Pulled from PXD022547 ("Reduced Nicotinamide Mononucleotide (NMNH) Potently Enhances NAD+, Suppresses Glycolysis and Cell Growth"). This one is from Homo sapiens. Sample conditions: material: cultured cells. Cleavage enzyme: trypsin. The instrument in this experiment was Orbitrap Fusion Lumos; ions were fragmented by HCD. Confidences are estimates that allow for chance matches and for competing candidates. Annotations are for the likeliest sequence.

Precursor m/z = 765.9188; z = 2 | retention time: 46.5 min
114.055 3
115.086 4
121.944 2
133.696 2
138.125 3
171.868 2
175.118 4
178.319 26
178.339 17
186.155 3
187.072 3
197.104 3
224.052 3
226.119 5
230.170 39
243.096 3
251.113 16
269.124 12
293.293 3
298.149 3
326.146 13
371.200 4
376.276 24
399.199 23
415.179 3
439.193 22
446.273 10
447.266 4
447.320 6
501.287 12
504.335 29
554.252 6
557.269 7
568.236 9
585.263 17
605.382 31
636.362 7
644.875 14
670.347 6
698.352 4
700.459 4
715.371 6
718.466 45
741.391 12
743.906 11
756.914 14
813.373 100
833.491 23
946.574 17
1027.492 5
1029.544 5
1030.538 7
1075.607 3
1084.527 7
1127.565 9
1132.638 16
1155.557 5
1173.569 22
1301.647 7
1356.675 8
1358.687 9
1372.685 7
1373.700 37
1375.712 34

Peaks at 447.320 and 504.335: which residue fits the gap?
Measured gap 57.015 versus residue mass 57.021: a match to glycine (G).

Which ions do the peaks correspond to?
376.276 y1; 447.320 y2; 504.335 y3; 605.382 y4; 718.466 y5; 833.491 y6; 946.574 y7; 1075.607 y8; 1132.638 y9; 644.875 y10^2; 114.055 b1; 243.096 b2; 399.199 b3; 585.263 b5; 698.352 b6; 813.373 b7; 1027.492 b9; 1084.527 b10; 1155.557 b11; 700.459 y5-H2O; 636.362 y10-NH3^2; 439.193 b4-NH3; 568.236 b5-NH3; 371.200 a3; 557.269 a5; 670.347 a6; 1127.565 a11; 756.914 precursor-H2O^2; 187.072 GE internal; 415.179 GELD internal; 230.170 intact tag

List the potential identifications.
[+42.0106]-AERGELDLTGAK[+229.1629] [99%]